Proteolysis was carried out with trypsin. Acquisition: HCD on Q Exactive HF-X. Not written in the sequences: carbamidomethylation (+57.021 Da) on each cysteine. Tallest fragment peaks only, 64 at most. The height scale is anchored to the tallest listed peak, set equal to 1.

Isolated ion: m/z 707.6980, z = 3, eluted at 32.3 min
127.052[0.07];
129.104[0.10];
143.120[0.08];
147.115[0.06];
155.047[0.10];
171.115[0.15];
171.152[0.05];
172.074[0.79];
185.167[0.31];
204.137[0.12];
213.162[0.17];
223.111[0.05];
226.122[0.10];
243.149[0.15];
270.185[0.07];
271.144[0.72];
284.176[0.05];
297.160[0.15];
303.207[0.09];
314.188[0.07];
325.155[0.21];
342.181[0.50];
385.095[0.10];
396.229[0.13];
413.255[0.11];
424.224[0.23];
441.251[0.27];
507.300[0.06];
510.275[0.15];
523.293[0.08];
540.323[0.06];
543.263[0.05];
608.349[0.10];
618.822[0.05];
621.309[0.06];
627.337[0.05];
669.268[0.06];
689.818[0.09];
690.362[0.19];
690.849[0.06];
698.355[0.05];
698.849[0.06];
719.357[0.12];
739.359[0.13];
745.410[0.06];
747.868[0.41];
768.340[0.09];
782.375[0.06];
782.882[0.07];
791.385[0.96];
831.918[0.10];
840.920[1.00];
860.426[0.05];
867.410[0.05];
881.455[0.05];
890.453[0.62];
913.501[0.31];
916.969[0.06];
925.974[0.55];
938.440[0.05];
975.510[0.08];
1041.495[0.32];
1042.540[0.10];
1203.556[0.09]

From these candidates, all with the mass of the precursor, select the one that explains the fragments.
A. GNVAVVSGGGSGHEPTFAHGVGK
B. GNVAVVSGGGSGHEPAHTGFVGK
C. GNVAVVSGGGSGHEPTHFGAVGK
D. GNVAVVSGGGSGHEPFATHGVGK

B

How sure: 0.99
Assigned peaks:
- 129.104: y1-H2O
- 143.120: internal VA-CO
- 147.115: y1
- 155.047: b2-NH3
- 171.115: internal VA
- 172.074: b2
- 204.137: y2
- 243.149: a3
- 270.185: internal VAV
- 271.144: b3
- 303.207: y3
- 314.188: a4
- 325.155: b4-NH3
- 342.181: b4
- 413.255: a5
- 424.224: b5-NH3
- 441.251: b5
- 507.300: y5
- 523.293: b6-NH3
- 540.323: b6
- 608.349: y6
- 618.822: y12++
- 690.849: y14++
- 719.357: y15++
- 739.359: y16-NH3++
- 745.410: y7
- 747.868: y16++
- 782.375: y17-H2O++
- 782.882: y17-H2O++ M+1
- 791.385: y17++
- 831.918: y18-H2O++
- 840.920: y18++
- 881.455: y19-H2O++
- 890.453: y19++
- 913.501: y9
- 916.969: y20-H2O++
- 925.974: y20++
- 975.510: y21++
- 1042.540: y10